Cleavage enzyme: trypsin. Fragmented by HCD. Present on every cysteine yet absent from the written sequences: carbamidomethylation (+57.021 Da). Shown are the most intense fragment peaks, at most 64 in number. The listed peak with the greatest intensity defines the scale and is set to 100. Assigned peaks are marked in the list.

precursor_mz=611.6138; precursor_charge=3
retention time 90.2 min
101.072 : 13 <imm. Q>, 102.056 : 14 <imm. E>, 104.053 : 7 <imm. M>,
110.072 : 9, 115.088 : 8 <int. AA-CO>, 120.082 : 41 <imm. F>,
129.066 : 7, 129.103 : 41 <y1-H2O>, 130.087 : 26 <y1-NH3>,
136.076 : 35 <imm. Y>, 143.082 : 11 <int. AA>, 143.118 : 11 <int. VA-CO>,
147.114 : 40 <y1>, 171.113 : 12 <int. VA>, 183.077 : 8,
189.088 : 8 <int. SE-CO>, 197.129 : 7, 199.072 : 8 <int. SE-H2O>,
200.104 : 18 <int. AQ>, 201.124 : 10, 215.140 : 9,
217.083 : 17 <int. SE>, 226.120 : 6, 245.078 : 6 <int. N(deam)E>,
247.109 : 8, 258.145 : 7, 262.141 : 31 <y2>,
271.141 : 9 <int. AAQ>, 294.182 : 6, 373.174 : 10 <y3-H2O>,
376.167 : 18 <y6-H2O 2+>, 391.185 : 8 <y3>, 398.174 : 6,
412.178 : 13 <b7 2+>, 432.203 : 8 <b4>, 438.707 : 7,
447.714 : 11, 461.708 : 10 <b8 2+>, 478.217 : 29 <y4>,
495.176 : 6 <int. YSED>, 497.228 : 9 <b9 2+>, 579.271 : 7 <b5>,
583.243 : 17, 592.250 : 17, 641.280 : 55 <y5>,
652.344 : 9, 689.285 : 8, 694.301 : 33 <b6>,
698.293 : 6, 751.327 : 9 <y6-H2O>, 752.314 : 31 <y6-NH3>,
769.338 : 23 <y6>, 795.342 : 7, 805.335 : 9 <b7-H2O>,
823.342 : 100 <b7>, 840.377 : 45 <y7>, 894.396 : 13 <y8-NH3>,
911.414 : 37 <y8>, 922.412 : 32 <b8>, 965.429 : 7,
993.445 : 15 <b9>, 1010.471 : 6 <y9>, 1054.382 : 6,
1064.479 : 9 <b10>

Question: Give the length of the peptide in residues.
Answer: A total of 16 residues.

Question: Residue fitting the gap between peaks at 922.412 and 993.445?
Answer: A difference of 71.033 is observed; it matches alanine (A), residue mass 71.037.

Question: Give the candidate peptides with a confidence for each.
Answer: SGMRFN(deam)EVAAQYSEDK
Match probability: 99%
Also possible: none close

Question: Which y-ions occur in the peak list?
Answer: y1, y2, y3, y4, y5, y6, y7, y8 and y9.

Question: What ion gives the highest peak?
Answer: m/z 823.342 = b7; the first 7 residues (SGMRFNE), charge 1+.

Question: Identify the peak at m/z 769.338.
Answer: The identity of the m/z 769.338 peak is y6: the last 6 residues (QYSEDK), charge 1+.

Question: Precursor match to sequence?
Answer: m/z (calc) = 611.6088; error = +8.1 ppm.